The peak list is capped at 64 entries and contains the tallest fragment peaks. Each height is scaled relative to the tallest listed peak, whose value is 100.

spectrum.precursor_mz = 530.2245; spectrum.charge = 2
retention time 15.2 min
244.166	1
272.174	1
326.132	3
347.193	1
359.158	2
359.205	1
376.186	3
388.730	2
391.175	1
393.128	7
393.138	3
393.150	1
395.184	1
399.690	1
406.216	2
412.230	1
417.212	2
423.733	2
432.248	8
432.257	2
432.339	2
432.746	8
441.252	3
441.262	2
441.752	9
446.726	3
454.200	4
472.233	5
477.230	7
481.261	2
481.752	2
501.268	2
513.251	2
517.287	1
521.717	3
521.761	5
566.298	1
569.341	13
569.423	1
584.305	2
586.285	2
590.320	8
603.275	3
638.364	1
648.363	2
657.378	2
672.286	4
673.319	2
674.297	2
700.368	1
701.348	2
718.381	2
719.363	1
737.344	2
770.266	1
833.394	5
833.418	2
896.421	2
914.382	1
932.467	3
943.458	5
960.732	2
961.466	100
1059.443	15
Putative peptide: S(ph)RS(ph)PLSPR
Chance of being right: 0.90
Modifications: phosphorylation on S1 and phosphorylation on S3
Chemical formula: C37H68N14O18P2
Monoisotopic mass: 1058.4311 Da
Backbone bonds with an ion: 4 of 7
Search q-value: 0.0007
Protein match: Non-structural maintenance of chromosomes element 4 homolog A (NSMCE4A, Q9NXX6)
Precursor neutral mass: 1058.434 Da
Annotated peaks: parent = 1059.443, y5 = 569.341, b3-H3PO4 = 393.128, parent-NH3++ = 521.717, y7++ = 446.726, b5-H3PO4 = 603.275, y3 = 359.205, y6-H3PO4 = 638.364, y2 = 272.174, b6-H2O = 770.266

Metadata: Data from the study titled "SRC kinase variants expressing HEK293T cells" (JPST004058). This one is from Homo sapiens. Sample details: strain: HEK293T; material: cell lysate; extract: TiO2 phosphopeptide enrichment. Enzyme used for proteolysis: trypsin.